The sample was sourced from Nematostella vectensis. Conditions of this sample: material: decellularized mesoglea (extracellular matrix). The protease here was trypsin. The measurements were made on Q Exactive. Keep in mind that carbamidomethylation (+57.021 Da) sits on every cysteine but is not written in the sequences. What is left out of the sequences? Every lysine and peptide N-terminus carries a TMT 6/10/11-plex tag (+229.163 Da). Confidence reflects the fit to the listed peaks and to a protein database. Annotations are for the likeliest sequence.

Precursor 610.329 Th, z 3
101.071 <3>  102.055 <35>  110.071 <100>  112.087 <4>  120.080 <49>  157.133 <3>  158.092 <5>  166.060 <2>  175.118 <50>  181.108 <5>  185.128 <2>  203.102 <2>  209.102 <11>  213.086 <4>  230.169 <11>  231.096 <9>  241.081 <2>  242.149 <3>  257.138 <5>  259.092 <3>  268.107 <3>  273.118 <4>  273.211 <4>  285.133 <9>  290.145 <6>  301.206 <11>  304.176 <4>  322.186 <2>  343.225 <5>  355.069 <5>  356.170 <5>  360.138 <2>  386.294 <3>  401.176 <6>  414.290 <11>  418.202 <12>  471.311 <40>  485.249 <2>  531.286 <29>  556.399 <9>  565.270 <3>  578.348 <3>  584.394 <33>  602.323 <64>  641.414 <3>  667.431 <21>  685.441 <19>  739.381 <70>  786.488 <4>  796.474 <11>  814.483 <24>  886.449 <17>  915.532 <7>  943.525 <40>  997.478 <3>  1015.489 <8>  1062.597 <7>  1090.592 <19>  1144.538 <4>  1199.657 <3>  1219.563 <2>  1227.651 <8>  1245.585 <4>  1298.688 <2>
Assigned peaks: 175.118 (y1), 290.145 (y2), 418.202 (y3), 531.286 (y4), 602.323 (y5), 739.381 (y6), 886.449 (y7), 1015.489 (y8), 1144.538 (y9), 1245.585 (y10), 301.206 (b1), 414.290 (b2), 471.311 (b3), 584.394 (b4), 685.441 (b5), 814.483 (b6), 943.525 (b7), 1090.592 (b8), 1227.651 (b9), 1298.688 (b10), 158.092 (y1-NH3), 273.118 (y2-NH3), 401.176 (y3-NH3), 257.138 (y4-H2O^2), 997.478 (y8-H2O), 667.431 (b5-H2O), 796.474 (b6-H2O), 273.211 (a1), 386.294 (a2), 556.399 (a4), 786.488 (a6), 915.532 (a7), 1062.597 (a8), 1199.657 (a9), 157.133 (int. AI-CO), 181.108 (int. HA-CO), 185.128 (int. AI), 203.102 (int. TE-CO), 209.102 (int. HA), 213.086 (int. TE-H2O), 231.096 (int. TE), 241.081 (int. EE-H2O), 242.149 (int. IQ), 259.092 (int. EE), 285.133 (int. FH), 322.186 (int. HAI), 356.170 (int. FHA), 360.138 (int. TEE), 101.071 (imm(Q)), 102.055 (imm(E)), 110.071 (imm(H)), 112.087 (imm(R-NH3)), 120.080 (imm(F)), 230.169 (tag ion)
Rank 1: ALGITEEFHAIQDR
Posterior probability: 0.99
Mods: only the fixed ones | Monoisotopic mass: 1827.9682 Da | Share of listed intensity explained: 96% | Bond coverage: 13 of 13 | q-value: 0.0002 | Protein's organism: Nematostella vectensis | Precursor neutral mass: 1827.965 Da | Stretches of unproven order: none